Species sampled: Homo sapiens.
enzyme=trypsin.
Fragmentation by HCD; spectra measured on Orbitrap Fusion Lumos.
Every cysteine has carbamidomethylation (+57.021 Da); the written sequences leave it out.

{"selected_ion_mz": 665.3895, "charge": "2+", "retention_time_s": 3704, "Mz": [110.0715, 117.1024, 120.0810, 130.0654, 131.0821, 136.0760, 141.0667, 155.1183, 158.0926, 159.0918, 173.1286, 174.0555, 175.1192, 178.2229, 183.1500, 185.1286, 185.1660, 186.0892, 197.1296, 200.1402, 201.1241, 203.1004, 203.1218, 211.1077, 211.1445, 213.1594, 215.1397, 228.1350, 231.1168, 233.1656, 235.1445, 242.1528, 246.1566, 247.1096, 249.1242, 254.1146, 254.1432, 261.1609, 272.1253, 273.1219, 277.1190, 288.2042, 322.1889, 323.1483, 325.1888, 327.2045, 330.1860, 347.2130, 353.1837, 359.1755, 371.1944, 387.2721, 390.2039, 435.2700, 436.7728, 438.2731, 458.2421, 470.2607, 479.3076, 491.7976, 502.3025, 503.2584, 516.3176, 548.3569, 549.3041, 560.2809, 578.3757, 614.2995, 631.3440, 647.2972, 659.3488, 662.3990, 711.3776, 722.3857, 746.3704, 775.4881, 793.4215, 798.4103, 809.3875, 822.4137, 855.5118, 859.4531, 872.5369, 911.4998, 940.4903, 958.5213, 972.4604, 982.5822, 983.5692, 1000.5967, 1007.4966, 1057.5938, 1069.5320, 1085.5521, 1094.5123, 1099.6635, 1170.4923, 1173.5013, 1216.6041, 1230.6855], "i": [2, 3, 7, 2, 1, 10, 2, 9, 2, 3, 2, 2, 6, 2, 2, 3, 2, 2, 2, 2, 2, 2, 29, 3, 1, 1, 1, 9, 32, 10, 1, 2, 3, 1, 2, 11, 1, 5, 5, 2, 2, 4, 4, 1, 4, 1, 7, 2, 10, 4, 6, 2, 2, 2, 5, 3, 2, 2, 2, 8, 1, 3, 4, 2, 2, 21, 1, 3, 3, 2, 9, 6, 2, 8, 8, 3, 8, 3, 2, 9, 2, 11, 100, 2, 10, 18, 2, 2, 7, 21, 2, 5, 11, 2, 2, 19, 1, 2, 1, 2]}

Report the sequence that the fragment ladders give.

The neutral mass is 1328.764 Da for the 2+ precursor at m/z 665.3895.

y ions read from the C-terminal end; the starting point is water plus a proton (19.018):
y1 175.1192: +156.1014 = R
y2 322.1889: +147.0697 = F
y3 435.2700: +113.0811 = L/I
y4 548.3569: +113.0869 = L/I
y5 662.3990: +114.0421 = N
y6 775.4881: +113.0891 = L/I
y7 872.5369: +97.0488 = P
y8 1000.5967: +128.0598 = Q
y9 1099.6635: +99.0668 = V
Last y -> MH+ (whole peptide): 230.11 = a gap (could be E + T, or M + V, in either order)

In the b series, reading runs from the N-terminus and begins at a proton (1.007):
b2 231.1168: +230.1095 = a gap (could be E + T, or M + V, in either order)
b3 330.1860: +99.0692 = V
b4 458.2421: +128.0561 = Q

Together the steps give (230.1095 Da)VQPLNLLFR, with each open stretch written as its mass. Read L as L or I.

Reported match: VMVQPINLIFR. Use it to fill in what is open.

230.1095 Da is VM, whose residues add up to 230.109.
Whole peptide: calculated 1328.764 Da, measured 1328.764.

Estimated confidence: confident
Marked peaks:
m/z 872.5369: y7
m/z 231.1168: b2
m/z 203.1218: a2
m/z 1000.5967: y8
m/z 1099.6635: y9
m/z 233.1656: int(IF-CO)
m/z 228.1350: int(VQ)
m/z 330.1860: b3
m/z 120.0810: imm. F
m/z 983.5692: y8-NH3
m/z 662.3990: y5
m/z 175.1192: y1
m/z 261.1609: int(IF)
m/z 436.7728: y7 2+
m/z 322.1889: y2
m/z 325.1888: int(VQP)
m/z 359.1755: int(MVQ)
m/z 438.2731: int(VQPI)
m/z 775.4881: y6
m/z 548.3569: y4
m/z 855.5118: y7-NH3
m/z 435.2700: y3
m/z 200.1402: int(VQ-CO)
m/z 158.0926: y1-NH3
m/z 458.2421: b4
m/z 183.1500: int(PI-CO)
m/z 211.1445: int(PI)